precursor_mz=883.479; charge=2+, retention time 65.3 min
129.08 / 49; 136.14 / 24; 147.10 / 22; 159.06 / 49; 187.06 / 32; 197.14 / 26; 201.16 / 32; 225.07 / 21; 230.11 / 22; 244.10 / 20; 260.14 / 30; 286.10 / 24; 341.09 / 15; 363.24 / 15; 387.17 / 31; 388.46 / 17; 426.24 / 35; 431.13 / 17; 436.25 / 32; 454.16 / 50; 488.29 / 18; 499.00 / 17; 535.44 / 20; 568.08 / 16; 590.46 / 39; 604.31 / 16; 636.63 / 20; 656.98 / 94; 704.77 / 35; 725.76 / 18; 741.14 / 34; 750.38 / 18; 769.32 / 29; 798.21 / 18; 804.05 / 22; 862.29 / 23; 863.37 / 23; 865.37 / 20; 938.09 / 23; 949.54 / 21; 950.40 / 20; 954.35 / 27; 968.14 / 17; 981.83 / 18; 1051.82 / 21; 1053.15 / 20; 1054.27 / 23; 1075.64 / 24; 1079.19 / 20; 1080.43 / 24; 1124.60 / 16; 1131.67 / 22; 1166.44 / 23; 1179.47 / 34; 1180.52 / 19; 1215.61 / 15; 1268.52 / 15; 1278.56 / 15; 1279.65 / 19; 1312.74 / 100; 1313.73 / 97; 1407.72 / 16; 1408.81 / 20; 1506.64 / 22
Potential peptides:
1. TQSHPPTLSMVVEVLK 0.99
Modified residues: none
Molecular formula: C78H132N20O24S
Calculated monoisotopic mass: 1764.9444 Da
What each peak is:
1312.74	y12+
1313.73	y12+ 13C
656.98	y12++
454.16	b4+
129.08	y1-H2O+
590.46	b11++
704.77	b13++
426.24	a4+
1179.47	b11+
260.14	y2+
1080.43	b10+
862.29	b8+
230.11	b2+
1506.64	b14+
147.10	y1+
949.54	b9+
1180.52	b11+ 13C
488.29	y4+
1407.72	b13+
1215.61	y11+
1278.56	b12+

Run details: Sample species: Xenopus laevis. Protease: trypsin. Instrument and fragmentation method: Orbitrap Fusion, HCD. Fragment masses are of low resolution, good to about 0.5 m/z.